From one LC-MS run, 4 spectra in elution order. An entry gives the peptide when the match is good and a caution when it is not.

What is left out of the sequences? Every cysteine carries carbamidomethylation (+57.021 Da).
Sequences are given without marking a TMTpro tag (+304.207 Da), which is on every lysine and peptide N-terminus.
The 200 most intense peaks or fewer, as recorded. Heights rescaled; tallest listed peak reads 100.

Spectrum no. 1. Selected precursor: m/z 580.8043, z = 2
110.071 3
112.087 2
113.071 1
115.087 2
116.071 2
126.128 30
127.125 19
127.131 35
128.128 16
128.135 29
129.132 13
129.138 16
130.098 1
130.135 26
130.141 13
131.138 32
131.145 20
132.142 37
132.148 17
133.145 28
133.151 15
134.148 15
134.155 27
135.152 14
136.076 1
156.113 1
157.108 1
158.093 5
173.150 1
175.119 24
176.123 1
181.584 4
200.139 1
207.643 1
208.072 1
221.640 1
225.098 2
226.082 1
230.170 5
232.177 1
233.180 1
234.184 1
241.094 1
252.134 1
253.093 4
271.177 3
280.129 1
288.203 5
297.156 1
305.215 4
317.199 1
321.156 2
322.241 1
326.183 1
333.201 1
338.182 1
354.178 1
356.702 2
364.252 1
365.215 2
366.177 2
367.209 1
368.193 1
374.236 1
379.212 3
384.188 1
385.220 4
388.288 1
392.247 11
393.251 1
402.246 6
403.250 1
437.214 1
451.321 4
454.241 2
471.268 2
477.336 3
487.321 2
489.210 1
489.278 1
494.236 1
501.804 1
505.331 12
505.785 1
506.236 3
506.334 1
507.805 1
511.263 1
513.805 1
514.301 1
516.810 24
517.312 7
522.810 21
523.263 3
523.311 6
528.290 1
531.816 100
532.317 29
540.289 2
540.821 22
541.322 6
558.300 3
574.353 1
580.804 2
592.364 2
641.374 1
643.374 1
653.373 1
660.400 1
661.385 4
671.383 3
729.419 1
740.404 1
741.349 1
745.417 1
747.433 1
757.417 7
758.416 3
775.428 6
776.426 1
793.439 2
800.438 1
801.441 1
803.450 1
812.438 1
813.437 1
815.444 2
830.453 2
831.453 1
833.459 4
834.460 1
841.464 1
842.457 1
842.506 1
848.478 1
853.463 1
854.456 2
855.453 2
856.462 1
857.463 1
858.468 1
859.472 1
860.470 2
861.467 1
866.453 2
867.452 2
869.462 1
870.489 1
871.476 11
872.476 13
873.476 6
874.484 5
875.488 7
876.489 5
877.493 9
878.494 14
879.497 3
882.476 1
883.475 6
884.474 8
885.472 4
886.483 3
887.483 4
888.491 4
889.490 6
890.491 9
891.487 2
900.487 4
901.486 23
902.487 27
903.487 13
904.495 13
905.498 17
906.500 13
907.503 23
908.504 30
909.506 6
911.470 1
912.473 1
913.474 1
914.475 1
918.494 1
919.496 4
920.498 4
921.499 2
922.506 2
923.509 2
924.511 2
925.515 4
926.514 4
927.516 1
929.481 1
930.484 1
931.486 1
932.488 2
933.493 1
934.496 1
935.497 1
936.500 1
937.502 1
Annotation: immonium R-NH3 at 112.09 | tag reporter at 126.13 | tag reporter at 127.13 | tag reporter at 127.13 | tag reporter at 128.13 | tag reporter at 128.14 | tag reporter at 129.13 | tag reporter at 129.14 | tag reporter at 130.14 | tag reporter at 130.14 | tag reporter at 131.14 | tag reporter at 131.15 | tag reporter at 132.14 | tag reporter at 132.15 | tag reporter at 133.15 | tag reporter at 133.15 | tag reporter at 134.15 | tag reporter at 134.16 | tag reporter at 135.15 | y1-H2O at 157.11 | y1-NH3 at 158.09 | y1 at 175.12 | y1 M+1 at 176.12 | y2-NH3 at 271.18 | y2 at 288.20 | tag ion at 305.22 | a1 at 364.25 | y3-NH3 at 385.22 | b1 at 392.25 | b1 M+1 at 393.25 | y3 at 402.25 | y3 M+1 at 403.25 | y4-H3PO4 at 471.27 | a2 at 477.34 | b2-H2O at 487.32 | b2 at 505.33 | b2 M+1 at 506.33 | precursor-H3PO4^2+ at 531.82 | precursor-H3PO4^2+ M+1 at 532.32 | y5-H3PO4 at 558.30 | b3-H2O at 574.35 | precursor^2+ at 580.80 | b3 at 592.36 | b4-H3PO4 at 661.39 | y6-H3PO4 at 671.38 | b4-H2O at 741.35 | b5-H3PO4 at 775.43 | b5-H3PO4 M+1 at 776.43
Interpretation: SISS(ph)NLR (prob. 75%) or SIS(ph)SNLR (prob. 25%)
Localization is not certain.

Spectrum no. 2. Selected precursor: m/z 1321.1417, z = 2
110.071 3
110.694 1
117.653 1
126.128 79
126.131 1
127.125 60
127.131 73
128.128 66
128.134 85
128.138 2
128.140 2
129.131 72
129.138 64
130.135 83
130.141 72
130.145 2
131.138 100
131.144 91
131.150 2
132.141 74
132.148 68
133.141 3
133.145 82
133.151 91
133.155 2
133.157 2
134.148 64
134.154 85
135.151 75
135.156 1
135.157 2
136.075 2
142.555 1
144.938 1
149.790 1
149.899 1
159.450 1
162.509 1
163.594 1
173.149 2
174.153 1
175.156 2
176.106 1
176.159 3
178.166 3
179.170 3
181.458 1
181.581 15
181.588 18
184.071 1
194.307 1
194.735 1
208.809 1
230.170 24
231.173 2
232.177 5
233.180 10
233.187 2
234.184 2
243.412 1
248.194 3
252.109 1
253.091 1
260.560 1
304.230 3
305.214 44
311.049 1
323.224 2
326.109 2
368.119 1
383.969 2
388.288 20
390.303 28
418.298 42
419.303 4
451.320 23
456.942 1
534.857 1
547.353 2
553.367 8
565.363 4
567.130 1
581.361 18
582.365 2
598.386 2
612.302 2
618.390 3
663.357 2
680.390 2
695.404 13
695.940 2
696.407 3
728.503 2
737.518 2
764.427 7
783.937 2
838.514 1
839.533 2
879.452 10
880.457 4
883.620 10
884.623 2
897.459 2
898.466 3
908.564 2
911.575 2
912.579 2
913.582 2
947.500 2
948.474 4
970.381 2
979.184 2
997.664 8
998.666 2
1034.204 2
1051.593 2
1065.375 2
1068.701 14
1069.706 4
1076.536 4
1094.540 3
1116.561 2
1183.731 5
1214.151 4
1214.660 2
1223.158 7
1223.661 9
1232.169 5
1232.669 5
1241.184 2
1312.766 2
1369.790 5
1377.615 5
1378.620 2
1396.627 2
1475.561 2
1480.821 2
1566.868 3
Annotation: tag reporter at 126.13 | tag reporter at 126.13 | tag reporter at 127.13 | tag reporter at 127.13 | tag reporter at 128.13 | tag reporter at 128.13 | tag reporter at 128.14 | tag reporter at 128.14 | tag reporter at 129.13 | tag reporter at 129.14 | tag reporter at 130.14 | tag reporter at 130.14 | tag reporter at 130.15 | tag reporter at 131.14 | tag reporter at 131.14 | tag reporter at 131.15 | tag reporter at 132.14 | tag reporter at 132.15 | tag reporter at 133.14 | tag reporter at 133.15 | tag reporter at 133.15 | tag reporter at 133.16 | tag reporter at 133.16 | tag reporter at 134.15 | tag reporter at 134.15 | tag reporter at 135.15 | tag reporter at 135.16 | tag reporter at 135.16 | immonium Y at 136.08 | tag ion at 305.21 | a1 at 390.30 | b1 at 418.30 | b1 M+1 at 419.30 | y1 at 451.32 | NK internal at 547.35 | a2 at 553.37 | b2 at 581.36 | b2 M+1 at 582.37 | ANK internal at 618.39 | b3 at 695.40 | b3 M+1 at 696.41 | b4-H3PO4 at 764.43 | y9-H3PO4^2+ at 783.94 | b5-H3PO4 at 879.45 | b5-H3PO4 M+1 at 880.46 | y2 at 883.62 | y2 M+1 at 884.62 | y3 at 997.66 | y3 M+1 at 998.67 | y4 at 1068.70 | y4 M+1 at 1069.71 | y5 at 1183.73 | y6 at 1312.77 | y7 at 1369.79 | y8-NH3 at 1480.82 | y9-H3PO4 at 1566.87
Interpretation: LYNS(ph)DS(ph)QGEDANKK (prob. 99%)

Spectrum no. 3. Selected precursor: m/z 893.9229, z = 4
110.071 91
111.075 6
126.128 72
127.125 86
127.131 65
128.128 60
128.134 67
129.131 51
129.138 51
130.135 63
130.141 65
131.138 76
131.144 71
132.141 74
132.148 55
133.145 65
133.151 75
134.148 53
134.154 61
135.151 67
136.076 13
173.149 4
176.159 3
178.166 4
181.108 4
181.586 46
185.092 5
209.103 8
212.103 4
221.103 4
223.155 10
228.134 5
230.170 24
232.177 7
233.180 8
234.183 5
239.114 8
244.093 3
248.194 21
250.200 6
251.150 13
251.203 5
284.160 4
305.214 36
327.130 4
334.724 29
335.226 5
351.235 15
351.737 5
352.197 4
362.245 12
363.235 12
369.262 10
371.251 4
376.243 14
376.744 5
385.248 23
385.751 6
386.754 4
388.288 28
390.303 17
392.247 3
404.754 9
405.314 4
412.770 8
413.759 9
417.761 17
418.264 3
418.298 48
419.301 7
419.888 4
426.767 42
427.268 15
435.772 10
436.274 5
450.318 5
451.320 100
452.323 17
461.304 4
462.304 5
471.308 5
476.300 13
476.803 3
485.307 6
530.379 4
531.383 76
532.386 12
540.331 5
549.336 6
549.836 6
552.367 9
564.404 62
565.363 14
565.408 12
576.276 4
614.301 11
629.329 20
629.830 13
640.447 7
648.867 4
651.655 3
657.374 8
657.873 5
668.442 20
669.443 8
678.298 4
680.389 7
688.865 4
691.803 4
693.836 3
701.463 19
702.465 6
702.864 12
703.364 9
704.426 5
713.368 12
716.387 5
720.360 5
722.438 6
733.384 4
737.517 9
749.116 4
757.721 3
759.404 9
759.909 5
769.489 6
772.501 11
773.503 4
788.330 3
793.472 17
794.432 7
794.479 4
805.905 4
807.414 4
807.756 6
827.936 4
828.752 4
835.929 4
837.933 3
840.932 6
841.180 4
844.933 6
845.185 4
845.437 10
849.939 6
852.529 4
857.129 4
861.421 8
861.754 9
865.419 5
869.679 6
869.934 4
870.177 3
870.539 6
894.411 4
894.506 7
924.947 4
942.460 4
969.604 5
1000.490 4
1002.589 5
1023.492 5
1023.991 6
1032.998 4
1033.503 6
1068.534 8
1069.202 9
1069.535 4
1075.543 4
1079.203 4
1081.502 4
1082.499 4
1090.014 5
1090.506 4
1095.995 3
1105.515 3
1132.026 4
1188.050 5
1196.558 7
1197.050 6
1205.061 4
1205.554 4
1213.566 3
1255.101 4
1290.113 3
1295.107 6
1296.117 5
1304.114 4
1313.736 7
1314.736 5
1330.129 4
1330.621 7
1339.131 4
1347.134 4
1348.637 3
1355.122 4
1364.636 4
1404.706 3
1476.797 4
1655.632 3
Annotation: immonium H at 110.07 | immonium H M+1 at 111.08 | tag reporter at 126.13 | tag reporter at 127.13 | tag reporter at 127.13 | tag reporter at 128.13 | tag reporter at 128.13 | tag reporter at 129.13 | tag reporter at 129.14 | tag reporter at 130.14 | tag reporter at 130.14 | tag reporter at 131.14 | tag reporter at 131.14 | tag reporter at 132.14 | tag reporter at 132.15 | tag reporter at 133.15 | tag reporter at 133.15 | tag reporter at 134.15 | tag reporter at 134.15 | tag reporter at 135.15 | immonium Y at 136.08 | AH-CO internal at 181.11 | AH internal at 209.10 | HT-H2O internal at 221.10 | LH-CO internal at 223.16 | VQ internal at 228.13 | HT internal at 239.11 | LH internal at 251.15 | tag ion at 305.21 | b3^2+ at 334.72 | b3^2+ M+1 at 335.23 | y3^2+ at 351.24 | y3^2+ M+1 at 351.74 | LHT internal at 352.20 | b4-H2O^2+ at 376.24 | b4-H2O^2+ M+1 at 376.74 | b4^2+ at 385.25 | b4^2+ M+1 at 385.75 | a1 at 390.30 | b1 at 418.30 | b1 M+1 at 419.30 | b5-H2O^2+ at 426.77 | b5-H2O^2+ M+1 at 427.27 | b5^2+ at 435.77 | b5^2+ M+1 at 436.27 | y1 at 451.32 | y1 M+1 at 452.32 | b6-H2O^2+ at 476.30 | b6-H2O^2+ M+1 at 476.80 | b6^2+ at 485.31 | b2 at 531.38 | b2 M+1 at 532.39 | b7-H2O^2+ at 540.33 | b7^2+ at 549.34 | b7^2+ M+1 at 549.84 | y2 at 564.40 | y2 M+1 at 565.41 | a3 at 640.45 | b9^2+ at 657.37 | b9^2+ M+1 at 657.87 | b3 at 668.44 | b3 M+1 at 669.44 | y3 at 701.46 | y3 M+1 at 702.47 | b4 at 769.49 | y4 at 772.50 | y4 M+1 at 773.50 | b5-H2O at 852.53 | b5 at 870.54 | b6 at 969.60 | y6 at 1002.59 | b9 at 1313.74 | b9 M+1 at 1314.74 | b10 at 1476.80
Interpretation: ILHTTVQTDYSS(ph)NRS(ph)NCETEAHLK (prob. 25%) or ILHTTVQTDYS(ph)S(ph)NRSNCETEAHLK (prob. 20%) or ILHTTVQTDYS(ph)SNRS(ph)NCETEAHLK (prob. 15%) or ILHTTVQTDY(ph)SSNRS(ph)NCETEAHLK (prob. 10%) or anything else (prob. 30%)
Localization is not certain.

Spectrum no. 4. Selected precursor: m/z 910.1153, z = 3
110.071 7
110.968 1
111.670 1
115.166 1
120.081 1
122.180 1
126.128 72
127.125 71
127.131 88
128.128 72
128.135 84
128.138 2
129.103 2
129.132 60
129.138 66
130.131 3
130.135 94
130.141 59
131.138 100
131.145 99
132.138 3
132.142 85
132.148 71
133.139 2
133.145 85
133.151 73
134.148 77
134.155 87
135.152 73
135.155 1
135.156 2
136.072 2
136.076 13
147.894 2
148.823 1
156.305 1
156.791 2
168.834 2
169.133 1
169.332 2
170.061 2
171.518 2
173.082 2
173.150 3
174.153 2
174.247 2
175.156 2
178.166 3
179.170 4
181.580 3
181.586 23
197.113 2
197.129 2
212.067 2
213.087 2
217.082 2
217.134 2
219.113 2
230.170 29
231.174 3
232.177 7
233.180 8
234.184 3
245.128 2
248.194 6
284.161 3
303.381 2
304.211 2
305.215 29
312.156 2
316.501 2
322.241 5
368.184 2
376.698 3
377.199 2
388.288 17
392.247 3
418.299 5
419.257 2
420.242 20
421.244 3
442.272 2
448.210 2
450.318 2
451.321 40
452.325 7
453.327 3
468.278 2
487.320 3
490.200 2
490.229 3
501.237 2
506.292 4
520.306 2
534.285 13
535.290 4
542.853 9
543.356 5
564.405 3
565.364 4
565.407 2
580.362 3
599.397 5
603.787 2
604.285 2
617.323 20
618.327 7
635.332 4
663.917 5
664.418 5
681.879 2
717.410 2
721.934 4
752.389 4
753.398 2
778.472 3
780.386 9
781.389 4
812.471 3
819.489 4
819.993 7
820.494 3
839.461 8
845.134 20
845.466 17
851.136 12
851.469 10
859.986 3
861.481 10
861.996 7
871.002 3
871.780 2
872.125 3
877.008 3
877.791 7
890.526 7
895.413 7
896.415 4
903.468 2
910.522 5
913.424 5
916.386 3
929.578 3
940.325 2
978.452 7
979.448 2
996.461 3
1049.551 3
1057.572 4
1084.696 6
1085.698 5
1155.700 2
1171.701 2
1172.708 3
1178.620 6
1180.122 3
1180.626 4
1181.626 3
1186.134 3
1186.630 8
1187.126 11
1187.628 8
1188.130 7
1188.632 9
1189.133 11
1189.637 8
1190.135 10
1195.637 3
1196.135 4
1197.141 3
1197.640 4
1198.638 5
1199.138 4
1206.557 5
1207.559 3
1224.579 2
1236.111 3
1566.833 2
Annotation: tag reporter at 126.13 | tag reporter at 127.13 | tag reporter at 127.13 | tag reporter at 128.13 | tag reporter at 128.14 | tag reporter at 128.14 | tag reporter at 129.13 | tag reporter at 129.14 | tag reporter at 130.13 | tag reporter at 130.14 | tag reporter at 130.14 | tag reporter at 131.14 | tag reporter at 131.15 | tag reporter at 132.14 | tag reporter at 132.14 | tag reporter at 132.15 | tag reporter at 133.14 | tag reporter at 133.15 | tag reporter at 133.15 | tag reporter at 134.15 | tag reporter at 134.16 | tag reporter at 135.15 | tag reporter at 135.16 | tag reporter at 135.16 | immonium Y at 136.08 | tag ion at 305.22 | a1 at 392.25 | b1 at 420.24 | b1 M+1 at 421.24 | y1 at 451.32 | y1 M+1 at 452.33 | y1 M+2 at 453.33 | a2 at 506.29 | b2 at 534.29 | b2 M+1 at 535.29 | y4^2+ at 542.85 | y4^2+ M+1 at 543.36 | y5^2+ at 599.40 | b3-H3PO4 at 617.32 | b3-H3PO4 M+1 at 618.33 | y6^2+ at 663.92 | y6^2+ M+1 at 664.42 | b4-H3PO4 at 780.39 | b4-H3PO4 M+1 at 781.39 | y9-H3PO4^2+ at 819.49 | y9-H3PO4^2+ M+1 at 819.99 | y9-H3PO4^2+ M+2 at 820.49 | y10-H3PO4^2+ at 877.01 | b5-H3PO4 at 895.41 | b5-H3PO4 M+1 at 896.42 | y4 at 1084.70 | y4 M+1 at 1085.70
Interpretation: DNT(ph)YDT(ph)LDELSNKK (prob. 99%)

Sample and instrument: Species sampled: Plasmodium falciparum 3D7. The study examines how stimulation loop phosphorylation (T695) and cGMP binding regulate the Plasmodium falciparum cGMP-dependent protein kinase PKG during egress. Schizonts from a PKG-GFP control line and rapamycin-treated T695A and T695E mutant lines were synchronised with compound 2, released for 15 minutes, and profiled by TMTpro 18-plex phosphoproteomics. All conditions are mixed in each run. Sample conditions: strain: 3D7; material: schizonts; treatment: compound 2 for 2 h then washout for 15 min; extract: phosphopeptides (SMOAC TiO2 and Fe-NTA), high pH reversed-phase fraction; tmt mix: PKG-GFP control, pkg T695A and pkg T695E lines (rapamycin treated), 3 biological x 2 technical replicates; fraction: 4. The protein sample was treated with trypsin for digestion. Peptides were fragmented with HCD and the spectra were recorded on Orbitrap Eclipse.